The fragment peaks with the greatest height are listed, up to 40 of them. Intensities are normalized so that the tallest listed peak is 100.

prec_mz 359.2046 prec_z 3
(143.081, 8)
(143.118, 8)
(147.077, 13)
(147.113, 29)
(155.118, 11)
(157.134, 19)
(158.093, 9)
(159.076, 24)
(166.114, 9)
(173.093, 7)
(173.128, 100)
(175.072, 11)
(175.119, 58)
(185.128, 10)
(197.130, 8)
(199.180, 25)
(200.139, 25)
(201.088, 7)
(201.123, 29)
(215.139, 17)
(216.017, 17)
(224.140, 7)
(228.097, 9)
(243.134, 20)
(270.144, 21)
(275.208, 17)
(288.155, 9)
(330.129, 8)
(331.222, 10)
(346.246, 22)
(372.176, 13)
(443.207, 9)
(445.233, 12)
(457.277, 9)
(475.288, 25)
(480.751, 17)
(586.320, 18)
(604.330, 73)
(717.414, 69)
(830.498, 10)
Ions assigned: 147.113 y1, 159.076 b2, 228.097 b3-H2O, 270.144 int SSL-H2O, 275.208 y2, 288.155 int SSL, 330.129 int EEA, 346.246 y3, 372.176 int IEE, 457.277 y4-H2O, 475.288 y4, 586.320 y5-H2O, 604.330 y5, 717.414 y6, 830.498 y7
Possible sequences:
* ASSLIEEAKK, 99%
Mods: none
Molecular formula: C46H82N12O17
Calculated mass: 1074.5921 Da
Precursor error: -0.1 ppm
Share of listed intensity explained: 44%
Bond coverage: 8 of 9
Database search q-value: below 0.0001
Measured neutral mass: 1074.592 Da
Order taken from the database: A1-S2

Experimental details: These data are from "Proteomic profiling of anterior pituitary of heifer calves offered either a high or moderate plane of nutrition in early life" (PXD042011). Derived from Bos taurus. Digestion enzyme: trypsin. Measured on Q Exactive HF (HCD).